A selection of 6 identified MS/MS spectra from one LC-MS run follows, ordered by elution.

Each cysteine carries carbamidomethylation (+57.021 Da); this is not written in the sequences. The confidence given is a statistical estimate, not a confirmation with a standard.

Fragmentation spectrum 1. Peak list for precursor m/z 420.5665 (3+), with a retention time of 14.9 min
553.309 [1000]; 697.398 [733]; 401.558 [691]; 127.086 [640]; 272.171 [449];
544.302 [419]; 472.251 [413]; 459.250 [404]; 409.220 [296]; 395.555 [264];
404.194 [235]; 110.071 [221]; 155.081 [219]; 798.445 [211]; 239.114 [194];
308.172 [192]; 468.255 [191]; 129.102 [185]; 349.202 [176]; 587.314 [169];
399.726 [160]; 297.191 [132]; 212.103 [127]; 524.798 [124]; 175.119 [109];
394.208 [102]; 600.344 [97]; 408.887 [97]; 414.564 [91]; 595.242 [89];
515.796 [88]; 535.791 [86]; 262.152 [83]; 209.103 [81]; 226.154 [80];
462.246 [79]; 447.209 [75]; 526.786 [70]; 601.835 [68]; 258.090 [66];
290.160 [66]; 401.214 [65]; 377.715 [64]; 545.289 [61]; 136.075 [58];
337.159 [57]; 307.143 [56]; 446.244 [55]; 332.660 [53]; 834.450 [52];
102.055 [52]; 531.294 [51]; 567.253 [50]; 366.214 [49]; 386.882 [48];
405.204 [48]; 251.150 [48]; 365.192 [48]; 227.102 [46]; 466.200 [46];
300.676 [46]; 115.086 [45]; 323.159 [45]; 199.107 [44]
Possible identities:
1) GPGLHTPKAEPR	secure
Theoretical neutral mass: 1258.6782 Da
Explained peaks: 102.055 [imm. E]; 110.071 [imm. H]; 127.086 [a2]; 155.081 [b2]; 175.119 [y1]; 199.107 [int(TP)]; 212.103 [b3]; 226.154 [int(PK)]; 227.102 [int(EP)]; 239.114 [int(HT)]; 251.150 [int(LH)]; 272.171 [y2]; 297.191 [int(PKA)]; 300.676 [y5^2+]; 308.172 [int(GLH)]; 349.202 [y6^2+]; 399.726 [y7^2+]; 401.214 [y3]; 401.558 [y11^3+]; 409.220 [int(GLHT)]; 414.564 [prec-H2O^3+]; 459.250 [y8-H2O^2+]; 462.246 [b5]; 468.255 [y8^2+]; 472.251 [y4]; 515.796 [y9-H2O^2+]; 524.798 [y9^2+]; 544.302 [y10-H2O^2+]; 553.309 [y10^2+]; 600.344 [y5]; 601.835 [y11^2+]; 697.398 [y6]; 798.445 [y7]

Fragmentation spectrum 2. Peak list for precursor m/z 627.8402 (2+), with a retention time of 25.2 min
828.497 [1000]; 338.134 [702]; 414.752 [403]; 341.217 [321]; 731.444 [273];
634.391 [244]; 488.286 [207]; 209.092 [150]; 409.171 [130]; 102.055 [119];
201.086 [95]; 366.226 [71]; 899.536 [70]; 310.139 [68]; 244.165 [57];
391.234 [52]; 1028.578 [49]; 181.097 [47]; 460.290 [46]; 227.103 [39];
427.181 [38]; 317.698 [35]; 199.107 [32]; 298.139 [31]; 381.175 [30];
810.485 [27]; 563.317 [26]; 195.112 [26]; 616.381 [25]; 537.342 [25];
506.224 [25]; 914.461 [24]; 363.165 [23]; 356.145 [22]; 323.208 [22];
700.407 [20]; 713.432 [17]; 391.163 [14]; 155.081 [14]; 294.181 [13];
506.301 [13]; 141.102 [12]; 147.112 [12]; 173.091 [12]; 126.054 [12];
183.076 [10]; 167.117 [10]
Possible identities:
1) EPEAPPPPVPPK	secure
Theoretical neutral mass: 1253.6656 Da
Explained peaks: 102.055 [a1]; 147.112 [y1]; 167.117 [int(PP-CO)]; 173.091 [int(EA-CO)]; 183.076 [int(EA-H2O)]; 195.112 [int(PP)]; 199.107 [a2]; 201.086 [int(EA)]; 209.092 [b2-H2O]; 227.103 [b2]; 244.165 [y2]; 294.181 [int(PPV)]; 298.139 [int(PEA)]; 317.698 [y6^2+]; 323.208 [y3-H2O]; 338.134 [b3-H2O]; 341.217 [y3]; 356.145 [b3]; 366.226 [y7^2+]; 391.234 [int(PPPV)]; 409.171 [b4-H2O]; 414.752 [y8^2+]; 427.181 [b4]; 488.286 [int(PPPPV)]; 506.224 [b5-H2O]; 537.342 [y5]; 563.317 [y11^2+]; 634.391 [y6]; 731.444 [y7]; 828.497 [y8]; 899.536 [y9]; 914.461 [b9]; 1028.578 [y10]

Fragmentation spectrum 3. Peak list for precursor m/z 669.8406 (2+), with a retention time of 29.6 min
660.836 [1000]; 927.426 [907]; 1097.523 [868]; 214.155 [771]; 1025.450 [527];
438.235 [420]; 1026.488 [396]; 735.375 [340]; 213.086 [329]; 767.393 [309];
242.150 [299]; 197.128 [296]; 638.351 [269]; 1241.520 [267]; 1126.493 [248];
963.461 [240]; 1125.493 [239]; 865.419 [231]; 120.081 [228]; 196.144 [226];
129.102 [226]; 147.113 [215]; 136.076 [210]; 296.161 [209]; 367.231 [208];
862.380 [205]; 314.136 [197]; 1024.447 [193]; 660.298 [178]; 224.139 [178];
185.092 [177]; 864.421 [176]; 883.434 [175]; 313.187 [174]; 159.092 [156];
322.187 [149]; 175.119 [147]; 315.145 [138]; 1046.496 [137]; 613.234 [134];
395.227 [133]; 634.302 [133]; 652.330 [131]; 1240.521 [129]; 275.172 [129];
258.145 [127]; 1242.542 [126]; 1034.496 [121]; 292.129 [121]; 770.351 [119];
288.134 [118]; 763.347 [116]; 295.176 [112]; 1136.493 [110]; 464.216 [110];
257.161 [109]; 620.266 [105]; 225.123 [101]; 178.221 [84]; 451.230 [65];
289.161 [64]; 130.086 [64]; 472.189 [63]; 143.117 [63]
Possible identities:
1) QIAVCESIYQK	secure
Theoretical neutral mass: 1337.6649 Da
Explained peaks: 129.102 [y1-H2O]; 130.086 [y1-NH3]; 136.076 [imm. Y]; 147.113 [y1]; 214.155 [a2]; 224.139 [b2-H2O]; 225.123 [b2-NH3]; 242.150 [b2]; 257.161 [y2-H2O]; 258.145 [y2-NH3]; 275.172 [y2]; 292.129 [int(YQ)]; 295.176 [b3-H2O]; 296.161 [b3-NH3]; 313.187 [b3]; 395.227 [b4-NH3]; 438.235 [y3]; 464.216 [y7^2+]; 638.351 [y5]; 660.836 [prec-H2O^2+]; 767.393 [y6]; 770.351 [b7-H2O]; 883.434 [b8-H2O]; 927.426 [y7]; 1026.488 [y8]; 1046.496 [b9-H2O]; 1097.523 [y9]

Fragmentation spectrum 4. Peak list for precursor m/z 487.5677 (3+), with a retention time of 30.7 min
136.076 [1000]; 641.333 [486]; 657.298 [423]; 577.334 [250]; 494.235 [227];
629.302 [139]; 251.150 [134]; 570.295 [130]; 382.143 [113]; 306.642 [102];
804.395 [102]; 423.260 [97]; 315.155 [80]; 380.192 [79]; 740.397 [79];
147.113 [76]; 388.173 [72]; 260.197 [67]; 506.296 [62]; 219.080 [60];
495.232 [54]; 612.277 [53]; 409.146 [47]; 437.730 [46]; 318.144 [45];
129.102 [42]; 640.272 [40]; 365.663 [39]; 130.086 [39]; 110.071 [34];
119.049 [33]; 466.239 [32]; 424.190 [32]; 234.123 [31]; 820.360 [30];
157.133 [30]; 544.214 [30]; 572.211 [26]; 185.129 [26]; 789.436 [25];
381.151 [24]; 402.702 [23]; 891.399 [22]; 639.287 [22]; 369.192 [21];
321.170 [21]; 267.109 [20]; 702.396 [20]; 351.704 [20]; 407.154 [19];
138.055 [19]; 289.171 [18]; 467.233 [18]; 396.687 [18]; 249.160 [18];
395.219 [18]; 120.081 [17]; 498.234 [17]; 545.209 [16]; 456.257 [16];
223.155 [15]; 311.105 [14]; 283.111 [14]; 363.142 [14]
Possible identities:
1) LHENYYAM[+15.9949]YLK	secure
Theoretical neutral mass: 1459.6806 Da
Explained peaks: 110.071 [imm. H]; 129.102 [y1-H2O]; 130.086 [y1-NH3]; 136.076 [imm. Y]; 147.113 [y1]; 219.080 [int(AM[+15.9949])]; 223.155 [a2]; 251.150 [b2]; 260.197 [y2]; 267.109 [int(HE)]; 283.111 [int(M[+15.9949]Y-CO)]; 289.171 [y5-CH4SO^2+]; 311.105 [int(M[+15.9949]Y)]; 321.170 [y5^2+]; 363.142 [int(HEN-H2O)]; 380.192 [b3]; 381.151 [int(HEN)]; 382.143 [int(YAM[+15.9949])]; 402.702 [y6^2+]; 407.154 [int(ENY)]; 423.260 [y3]; 424.190 [int(M[+15.9949]YL)]; 466.239 [a4]; 494.235 [b4]; 495.232 [int(AM[+15.9949]YL)]; 506.296 [y4-CH4SO]; 544.214 [int(HENY)]; 545.209 [int(YYAM[+15.9949])]; 570.295 [y4]; 577.334 [y5-CH4SO]; 629.302 [a5]; 639.287 [b5-H2O]; 640.272 [b5-NH3]; 641.333 [y5]; 657.298 [b5]; 740.397 [y6-CH4SO]; 804.395 [y6]; 820.360 [b6]; 891.399 [b7]

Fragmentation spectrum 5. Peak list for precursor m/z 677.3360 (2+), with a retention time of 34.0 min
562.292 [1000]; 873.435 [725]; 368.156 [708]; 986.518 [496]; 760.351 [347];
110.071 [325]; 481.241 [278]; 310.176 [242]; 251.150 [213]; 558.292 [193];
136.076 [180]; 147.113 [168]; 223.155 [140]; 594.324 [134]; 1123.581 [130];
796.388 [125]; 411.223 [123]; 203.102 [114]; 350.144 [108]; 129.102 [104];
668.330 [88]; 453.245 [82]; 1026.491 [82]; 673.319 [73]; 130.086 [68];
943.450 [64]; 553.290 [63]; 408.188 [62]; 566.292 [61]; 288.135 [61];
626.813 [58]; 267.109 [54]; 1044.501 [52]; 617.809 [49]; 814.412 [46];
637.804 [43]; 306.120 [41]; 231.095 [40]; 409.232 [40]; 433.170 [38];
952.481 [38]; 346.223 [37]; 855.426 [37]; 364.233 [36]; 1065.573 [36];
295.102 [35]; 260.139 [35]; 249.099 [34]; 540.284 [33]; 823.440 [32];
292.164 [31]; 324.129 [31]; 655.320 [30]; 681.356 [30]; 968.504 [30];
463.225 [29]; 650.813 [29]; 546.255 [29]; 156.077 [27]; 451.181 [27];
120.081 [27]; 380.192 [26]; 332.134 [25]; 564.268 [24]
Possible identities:
1) TEHLLSDFTYK	secure
Theoretical neutral mass: 1352.6612 Da
Explained peaks: 110.071 [imm. H]; 120.081 [imm. F]; 129.102 [y1-H2O]; 130.086 [y1-NH3]; 136.076 [imm. Y]; 147.113 [y1]; 203.102 [a2]; 223.155 [int(HL-CO)]; 231.095 [b2]; 249.099 [int(EH-H2O)]; 251.150 [int(HL)]; 267.109 [int(EH)]; 292.164 [y2-H2O]; 310.176 [y2]; 350.144 [b3-H2O]; 364.233 [int(HLL)]; 368.156 [b3]; 380.192 [int(EHL)]; 411.223 [y3]; 451.181 [int(SDFT)]; 453.245 [a4]; 463.225 [b4-H2O]; 481.241 [b4]; 540.284 [y4-H2O]; 553.290 [y9-H2O^2+]; 558.292 [y4]; 562.292 [y9^2+]; 594.324 [b5]; 617.809 [y10-H2O^2+]; 626.813 [y10^2+]; 668.330 [prec-H2O^2+]; 673.319 [y5]; 681.356 [b6]; 760.351 [y6]; 796.388 [b7]; 855.426 [y7-H2O]; 873.435 [y7]; 943.450 [b8]; 968.504 [y8-H2O]; 986.518 [y8]; 1026.491 [b9-H2O]; 1044.501 [b9]; 1123.581 [y9]
Probable second peptide in the scan: TWLETEALPHR/2 at m/z 676.85, with 288.135 [b2]; 409.232 [y3]; 823.440 [y7]; 952.481 [y8]; 1065.573 [y9]

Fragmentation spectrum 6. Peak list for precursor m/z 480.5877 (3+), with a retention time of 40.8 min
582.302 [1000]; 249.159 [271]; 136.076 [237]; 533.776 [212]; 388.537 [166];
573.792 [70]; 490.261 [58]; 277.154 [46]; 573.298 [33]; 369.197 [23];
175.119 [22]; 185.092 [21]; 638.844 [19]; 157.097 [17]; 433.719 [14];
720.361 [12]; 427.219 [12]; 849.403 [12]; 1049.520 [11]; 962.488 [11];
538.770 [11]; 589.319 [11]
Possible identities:
1) YLPSLEMFRQR	secure
Theoretical neutral mass: 1438.7391 Da
Explained peaks: 136.076 [imm. Y]; 157.097 [int(PS-CO)]; 175.119 [y1]; 185.092 [int(PS)]; 249.159 [a2]; 277.154 [b2]; 369.197 [y5^2+]; 388.537 [y9^3+]; 427.219 [int(PSLE)]; 433.719 [y6^2+]; 490.261 [y7^2+]; 533.776 [y8^2+]; 573.298 [y9-H2O^2+]; 573.792 [y9-NH3^2+]; 582.302 [y9^2+]; 589.319 [y4-NH3]; 638.844 [y10^2+]; 720.361 [y5-NH3]; 849.403 [y6-NH3]; 962.488 [y7-NH3]; 1049.520 [y8-NH3]

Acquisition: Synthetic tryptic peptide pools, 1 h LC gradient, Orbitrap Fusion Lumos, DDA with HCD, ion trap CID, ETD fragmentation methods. MS/MS fragmentation: HCD. The peptides are synthetic standards.